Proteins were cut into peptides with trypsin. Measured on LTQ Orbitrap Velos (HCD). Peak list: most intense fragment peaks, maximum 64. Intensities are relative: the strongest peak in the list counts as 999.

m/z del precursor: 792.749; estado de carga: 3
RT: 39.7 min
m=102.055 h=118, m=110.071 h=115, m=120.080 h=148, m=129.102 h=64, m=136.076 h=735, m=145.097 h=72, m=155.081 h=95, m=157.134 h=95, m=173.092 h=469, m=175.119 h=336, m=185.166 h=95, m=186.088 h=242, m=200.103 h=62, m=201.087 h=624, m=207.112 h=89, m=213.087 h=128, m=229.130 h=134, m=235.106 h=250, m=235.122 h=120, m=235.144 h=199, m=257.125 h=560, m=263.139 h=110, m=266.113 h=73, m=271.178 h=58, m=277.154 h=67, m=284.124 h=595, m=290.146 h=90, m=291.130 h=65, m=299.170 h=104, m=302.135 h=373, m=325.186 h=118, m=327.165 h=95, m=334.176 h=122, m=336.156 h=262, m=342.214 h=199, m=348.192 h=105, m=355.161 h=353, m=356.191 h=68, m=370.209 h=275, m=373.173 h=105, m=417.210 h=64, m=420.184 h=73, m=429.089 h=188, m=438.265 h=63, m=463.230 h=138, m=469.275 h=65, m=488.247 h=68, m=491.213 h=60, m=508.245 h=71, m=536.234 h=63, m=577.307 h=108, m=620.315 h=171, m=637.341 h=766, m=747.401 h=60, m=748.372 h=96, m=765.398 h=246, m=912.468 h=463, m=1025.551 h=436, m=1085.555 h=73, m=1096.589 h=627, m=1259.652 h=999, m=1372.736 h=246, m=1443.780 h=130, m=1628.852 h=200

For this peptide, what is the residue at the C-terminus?
Arginine [R].

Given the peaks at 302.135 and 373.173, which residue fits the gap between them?
Measured gap 71.038 versus residue mass 71.037: a match to alanine (A).

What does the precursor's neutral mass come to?
The neutral mass is 2375.225 Da, from (m/z − 1.00728) × 3.

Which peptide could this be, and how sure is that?
AETAYVIGGAAIYALFQPHLDR
How sure: 99%

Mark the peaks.
175.119 is y1, 290.146 is y2, 637.341 is y5, 765.398 is y6, 912.468 is y7, 1025.551 is y8, 1096.589 is y9, 1259.652 is y10, 1372.736 is y11, 1443.780 is y12, 1628.852 is y15, 201.087 is b2, 302.135 is b3, 373.173 is b4, 536.234 is b5, 620.315 is y5-NH3, 748.372 is y6-NH3, 284.124 is b3-H2O, 355.161 is b4-H2O, 173.092 is a2, 186.088 is int(GGA), 200.103 is int(GAA), 207.112 is int(AY-CO), 235.106 is int(AY), 235.144 is int(YV-CO), 257.125 is int(GGAA), 263.139 is int(YV), 277.154 is int(IY), 299.170 is int(IGGA), 334.176 is int(AYV), 336.156 is int(TAY), 348.192 is int(AIY), 463.230 is int(PHLD), 102.055 is immonium E, 110.071 is immonium H, 120.080 is immonium F, 136.076 is immonium Y

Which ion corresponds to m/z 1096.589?
m/z: 1096.589 | Ion: y9 | Description: the last 9 residues (ALFQPHLDR), charge 1+